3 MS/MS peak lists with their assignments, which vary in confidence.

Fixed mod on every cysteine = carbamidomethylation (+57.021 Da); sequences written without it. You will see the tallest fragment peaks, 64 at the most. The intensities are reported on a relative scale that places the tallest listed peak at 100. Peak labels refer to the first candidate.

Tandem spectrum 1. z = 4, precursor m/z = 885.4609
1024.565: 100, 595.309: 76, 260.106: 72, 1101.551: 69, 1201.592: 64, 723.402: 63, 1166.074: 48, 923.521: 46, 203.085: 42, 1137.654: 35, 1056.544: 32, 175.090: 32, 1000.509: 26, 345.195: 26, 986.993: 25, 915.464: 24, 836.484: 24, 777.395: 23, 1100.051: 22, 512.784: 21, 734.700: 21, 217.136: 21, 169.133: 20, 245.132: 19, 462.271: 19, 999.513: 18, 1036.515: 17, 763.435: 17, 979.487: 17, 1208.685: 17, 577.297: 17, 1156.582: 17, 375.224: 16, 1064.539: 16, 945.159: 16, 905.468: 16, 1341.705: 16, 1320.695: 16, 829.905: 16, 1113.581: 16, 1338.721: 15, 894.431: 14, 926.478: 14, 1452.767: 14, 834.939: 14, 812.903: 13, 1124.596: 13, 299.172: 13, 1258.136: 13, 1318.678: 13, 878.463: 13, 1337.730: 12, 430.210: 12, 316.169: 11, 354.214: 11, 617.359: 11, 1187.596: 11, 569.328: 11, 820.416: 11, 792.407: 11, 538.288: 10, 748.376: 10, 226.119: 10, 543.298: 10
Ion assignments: 375.224 -> y3 +LDK, 538.288 -> y4 +Y, 595.309 -> y5 +G, 723.402 -> y6 +K, 836.484 -> y7 +I, 923.521 -> y8 +S, 462.271 -> y8^2, 1024.565 -> y9 +T, 512.784 -> y9^2, 1137.654 -> y10 +I, 569.328 -> y10^2, 1208.685 -> y11 +A, 1337.730 -> y12 +E, 1452.767 -> y13 +D, 203.085 -> b2 +MA, 260.106 -> b3 +G, 430.210 -> b5 +LG, 543.298 -> b6 +L, 1318.678 -> b12, 905.468 -> b17^2, 986.993 -> b18^2 +Y, 777.395 -> b21^3 +LDE, 577.297 -> y5-H2O, 1320.695 -> y12-NH3, 1156.582 -> b21-H2O^2, 175.090 -> a2, 299.172 -> int. AGLG
Leading candidate: MAGLGLYGHYVRPHVGTYLDEAITSIKGYLDK picked at isotope +1 0.60; alternatively MAGLGLYGHYVR[Deamidated]PHVGTYLDEAITSIKGYLDK 0.05; alternatively anything else 0.35

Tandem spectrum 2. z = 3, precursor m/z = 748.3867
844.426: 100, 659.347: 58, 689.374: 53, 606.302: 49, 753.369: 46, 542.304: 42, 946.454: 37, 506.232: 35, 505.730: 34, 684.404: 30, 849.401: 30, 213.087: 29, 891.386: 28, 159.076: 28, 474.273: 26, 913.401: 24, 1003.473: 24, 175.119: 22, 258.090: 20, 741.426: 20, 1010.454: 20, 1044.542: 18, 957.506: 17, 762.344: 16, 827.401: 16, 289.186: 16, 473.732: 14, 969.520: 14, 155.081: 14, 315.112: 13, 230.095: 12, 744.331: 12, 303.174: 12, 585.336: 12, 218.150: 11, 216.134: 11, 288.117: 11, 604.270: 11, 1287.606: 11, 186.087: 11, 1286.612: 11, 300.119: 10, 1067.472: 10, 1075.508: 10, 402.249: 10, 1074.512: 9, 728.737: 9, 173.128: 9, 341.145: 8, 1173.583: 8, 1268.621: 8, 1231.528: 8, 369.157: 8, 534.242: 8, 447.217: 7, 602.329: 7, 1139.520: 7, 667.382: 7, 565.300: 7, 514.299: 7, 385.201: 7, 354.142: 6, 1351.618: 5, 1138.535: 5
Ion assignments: 218.150 -> y2 +AK, 289.186 -> y3 +A, 474.273 -> y5 +GQ, 602.329 -> y6 +Q, 659.347 -> y7 +G, 844.426 -> y9 +GQ, 957.506 -> y10 +L, 1044.542 -> y11 +S, 1173.583 -> y12 +E, 216.134 -> b2 +SK, 514.299 -> b5 +VQA, 585.336 -> b6 +A, 684.404 -> b7 +V, 741.426 -> b8 +G, 969.520 -> b10 +PM, 827.401 -> y9-NH3, 667.382 -> b7-NH3, 1268.621 -> b13-H2O
Leading candidate: SKVQAAVGPMTESLGQGQGQAAK 0.99

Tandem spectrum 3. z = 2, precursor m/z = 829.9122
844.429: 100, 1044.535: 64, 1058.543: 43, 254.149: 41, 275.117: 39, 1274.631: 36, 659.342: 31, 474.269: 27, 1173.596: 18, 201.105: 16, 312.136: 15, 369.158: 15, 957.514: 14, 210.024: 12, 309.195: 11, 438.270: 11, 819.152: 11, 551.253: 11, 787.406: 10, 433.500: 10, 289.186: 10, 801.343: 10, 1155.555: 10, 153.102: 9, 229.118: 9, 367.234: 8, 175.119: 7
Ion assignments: 289.186 -> y3 +AAK, 474.269 -> y5 +GQ, 659.342 -> y7 +GQ, 787.406 -> y8 +Q, 844.429 -> y9 +G, 957.514 -> y10 +L, 1044.535 -> y11 +S, 1173.596 -> y12 +E, 1274.631 -> y13 +T, 254.149 -> b3 +VGP, 1155.555 -> y12-H2O
Leading candidate: VGPMTESLGQGQGQAAK 0.99

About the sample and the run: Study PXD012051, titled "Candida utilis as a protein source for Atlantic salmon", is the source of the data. Biological source: Salmo salar. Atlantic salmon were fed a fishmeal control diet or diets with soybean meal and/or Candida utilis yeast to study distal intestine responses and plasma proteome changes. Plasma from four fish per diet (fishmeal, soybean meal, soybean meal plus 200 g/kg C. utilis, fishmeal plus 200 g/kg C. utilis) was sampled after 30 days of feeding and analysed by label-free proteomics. Protease used: trypsin. The spectra were recorded on Q Exactive.